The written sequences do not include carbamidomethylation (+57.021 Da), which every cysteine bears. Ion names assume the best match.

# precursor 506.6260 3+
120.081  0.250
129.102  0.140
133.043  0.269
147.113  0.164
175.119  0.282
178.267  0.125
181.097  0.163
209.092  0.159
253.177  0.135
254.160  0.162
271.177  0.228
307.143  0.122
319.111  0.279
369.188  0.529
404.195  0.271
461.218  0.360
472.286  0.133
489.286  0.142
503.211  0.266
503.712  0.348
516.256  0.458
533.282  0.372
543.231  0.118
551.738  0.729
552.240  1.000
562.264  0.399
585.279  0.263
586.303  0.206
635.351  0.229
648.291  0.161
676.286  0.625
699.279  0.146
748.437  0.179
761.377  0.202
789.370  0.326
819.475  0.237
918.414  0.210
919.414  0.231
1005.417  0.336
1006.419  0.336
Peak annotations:
| m/z | ion |
|---|---|
| 147.113 | y1+ |
| 635.351 | y5+ |
| 748.437 | y6+ |
| 819.475 | y7+ |
| 129.102 | y1-H2O+ |
| 120.081 | immonium F |
Best candidate: SKQEILAINQVFK
Confidence in the match: highly likely
PTMs: none; Theoretical neutral mass: 1516.8613 Da; Error: -3.4 ppm; Intensity explained: 11%; Cleavages seen: 4 of 12; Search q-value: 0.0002; Taxon: Mus musculus; Observed mass: 1516.856 Da

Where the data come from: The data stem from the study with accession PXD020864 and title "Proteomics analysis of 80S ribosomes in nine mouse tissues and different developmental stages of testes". Derived from Mus musculus. The sample: material: liver; time: adult; extract: 80S ribosome (monosome) proteins. Digestion: trypsin. The peptide ions were fragmented by HCD; the mass spectrometer was Orbitrap Fusion Lumos.